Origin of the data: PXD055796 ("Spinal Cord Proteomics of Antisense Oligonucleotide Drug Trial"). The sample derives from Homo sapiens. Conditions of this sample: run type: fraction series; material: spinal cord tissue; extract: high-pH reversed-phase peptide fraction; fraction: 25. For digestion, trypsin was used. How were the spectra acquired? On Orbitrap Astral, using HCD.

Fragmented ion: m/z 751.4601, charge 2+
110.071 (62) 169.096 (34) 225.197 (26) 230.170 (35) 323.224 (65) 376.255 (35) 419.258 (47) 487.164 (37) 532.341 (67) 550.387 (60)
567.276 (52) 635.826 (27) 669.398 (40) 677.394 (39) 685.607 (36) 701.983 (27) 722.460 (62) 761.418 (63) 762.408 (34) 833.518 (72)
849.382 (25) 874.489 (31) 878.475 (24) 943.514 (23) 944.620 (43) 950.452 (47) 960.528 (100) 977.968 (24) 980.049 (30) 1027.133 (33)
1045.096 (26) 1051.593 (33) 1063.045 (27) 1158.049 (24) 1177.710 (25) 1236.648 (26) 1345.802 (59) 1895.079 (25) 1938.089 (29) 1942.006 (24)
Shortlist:
1. [TMTpro]-NIHPWVK[TMTpro]: 98%
Elemental formula: C59[13C]14H114N14[15N]4O15; Monoisotopic mass: 1500.9062 Da; Precursor error: -0.4 ppm; Explained intensity: 24%; Bonds covered: 5 of 6; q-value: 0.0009; From protein: Carbamoyl-phosphate synthase [ammonia], mitochondrial (CPS1, P31327); Protein positions: 936-942; Organism: Homo sapiens; Order not fixed by the main ion series: P4-W5
Peak assignments:
110.071,Imm-H
419.258,b1
532.341,b2
550.387,y2
669.398,b3
833.518,y4
1051.593,b6